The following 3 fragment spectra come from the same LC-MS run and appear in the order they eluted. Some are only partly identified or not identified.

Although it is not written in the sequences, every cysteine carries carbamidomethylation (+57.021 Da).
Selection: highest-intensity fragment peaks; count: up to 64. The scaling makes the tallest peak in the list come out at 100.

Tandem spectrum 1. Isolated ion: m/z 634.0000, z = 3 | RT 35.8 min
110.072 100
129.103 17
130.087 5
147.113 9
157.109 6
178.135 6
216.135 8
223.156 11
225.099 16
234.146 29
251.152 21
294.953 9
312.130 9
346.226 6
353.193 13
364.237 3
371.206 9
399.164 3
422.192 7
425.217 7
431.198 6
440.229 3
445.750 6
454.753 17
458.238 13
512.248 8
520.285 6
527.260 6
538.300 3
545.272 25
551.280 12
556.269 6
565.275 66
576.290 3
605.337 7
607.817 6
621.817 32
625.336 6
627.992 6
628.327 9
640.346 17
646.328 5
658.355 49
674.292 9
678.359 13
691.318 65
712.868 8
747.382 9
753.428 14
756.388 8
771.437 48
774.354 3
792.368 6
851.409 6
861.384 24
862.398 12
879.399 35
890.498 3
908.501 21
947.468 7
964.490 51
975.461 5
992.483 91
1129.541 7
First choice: RQFGSN[Deamidated]TSLHLLSSHSK (0.85)
Mods: deamidation on N6
Calculated mass: 1898.9599 Da
Bonds covered: 12 of 16
Protein match: Transmembrane protein 200A (TMEM200A, Q86VY9)
Position in protein: 380-396
Order taken from the database: R1-S5
Assigned peaks: 147.113 (y1), 234.146 (y2), 371.206 (y3), 458.238 (y4), 545.272 (y5), 658.355 (y6), 771.437 (y7), 908.501 (y8), 454.753 (y8²⁺), 605.337 (y11²⁺), 576.290 (b5), 691.318 (b6), 792.368 (b7), 879.399 (b8), 992.483 (b9), 1129.541 (b10), 565.275 (b10²⁺), 621.817 (b11²⁺), 678.359 (b12²⁺), 129.103 (y1-H2O), 130.087 (y1-NH3), 216.135 (y2-H2O), 353.193 (y3-H2O), 440.229 (y4-H2O), 527.260 (y5-H2O), 640.346 (y6-H2O), 753.428 (y7-H2O), 445.750 (y8-H2O²⁺), 674.292 (b6-NH3), 774.354 (b7-H2O), 861.384 (b8-H2O), 431.198 (b8-H2O²⁺), 975.461 (b9-NH3), 556.269 (b10-H2O²⁺), 712.868 (b13-H2O²⁺), 756.388 (b14-H2O²⁺), 851.409 (a8), 964.490 (a9), 627.992 (p-H2O³⁺), 628.327 (p-NH3³⁺), 223.156 (internal LH-CO), 225.099 (internal SH), 251.152 (internal LH), 312.130 (internal SSH), 364.237 (internal LHL), 399.164 (internal SSHS), 425.217 (internal LSSH), 110.072 (immonium H)

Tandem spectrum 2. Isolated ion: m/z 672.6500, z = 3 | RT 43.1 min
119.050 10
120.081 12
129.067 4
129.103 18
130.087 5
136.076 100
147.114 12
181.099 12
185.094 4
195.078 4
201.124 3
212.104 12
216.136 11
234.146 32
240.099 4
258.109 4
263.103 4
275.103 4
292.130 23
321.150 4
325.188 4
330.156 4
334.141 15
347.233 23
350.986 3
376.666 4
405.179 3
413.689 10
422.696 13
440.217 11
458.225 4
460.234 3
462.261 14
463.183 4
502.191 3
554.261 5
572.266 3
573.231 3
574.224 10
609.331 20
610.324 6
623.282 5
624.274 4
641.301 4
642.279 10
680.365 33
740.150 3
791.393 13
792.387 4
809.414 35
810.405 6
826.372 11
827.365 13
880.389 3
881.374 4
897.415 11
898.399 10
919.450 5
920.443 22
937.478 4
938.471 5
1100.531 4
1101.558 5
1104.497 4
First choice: QTIDNSQGAYQEAFDISK picked at isotope +1 (0.90)
Mods: none
Calculated mass: 2013.9280 Da
Bonds covered: 11 of 17
Protein match: 14-3-3 protein theta (YWHAQ, P27348)
Position in protein: 140-157
Order taken from the database: Q1-D4, S6-A9
Assigned peaks: 147.114 (y1), 234.146 (y2), 347.233 (y3), 462.261 (y4), 609.331 (y5), 680.365 (y6), 809.414 (y7), 937.478 (y8), 1100.531 (y9), 458.225 (b4), 572.266 (b5), 129.103 (y1-H2O), 130.087 (y1-NH3), 216.136 (y2-H2O), 791.393 (y7-H2O), 792.387 (y7-NH3), 919.450 (y8-H2O), 920.443 (y8-NH3), 460.234 (y8-H2O²⁺), 212.104 (b2-H2O), 325.188 (b3-H2O), 440.217 (b4-H2O), 554.261 (b5-H2O), 641.301 (b6-H2O), 642.279 (b6-NH3), 826.372 (b8-H2O), 827.365 (b8-NH3), 897.415 (b9-H2O), 898.399 (b9-NH3), 129.067 (internal GA), 201.124 (internal IS), 240.099 (internal QE-H2O), 258.109 (internal QE), 263.103 (internal FD), 292.130 (internal YQ), 334.141 (internal AFD), 463.183 (internal EAFD), 120.081 (immonium F), 136.076 (immonium Y)

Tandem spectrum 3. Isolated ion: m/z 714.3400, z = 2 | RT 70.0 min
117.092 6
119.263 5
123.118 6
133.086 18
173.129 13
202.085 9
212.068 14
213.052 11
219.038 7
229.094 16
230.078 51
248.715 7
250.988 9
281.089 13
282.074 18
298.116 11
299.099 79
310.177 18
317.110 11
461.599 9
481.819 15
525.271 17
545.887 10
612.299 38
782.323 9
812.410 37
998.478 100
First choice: N[Deamidated]NSIGESLSSQYK (0.50); or NN[Deamidated]SIGESLSSQYK (0.50)
Protein match: Transmembrane protein 200A (TMEM200A, Q86VY9)
Position in protein: 348-360
Assigned peaks (first sequence): 310.177 (y2), 525.271 (y4), 612.299 (y5), 812.410 (y7), 998.478 (y9), 230.078 (b2), 317.110 (b3), 212.068 (b2-H2O), 213.052 (b2-NH3), 299.099 (b3-H2O), 202.085 (a2)

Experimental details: Sample source (organism): Homo sapiens. The protein sample was treated with trypsin for digestion. Peptide fragmentation: HCD.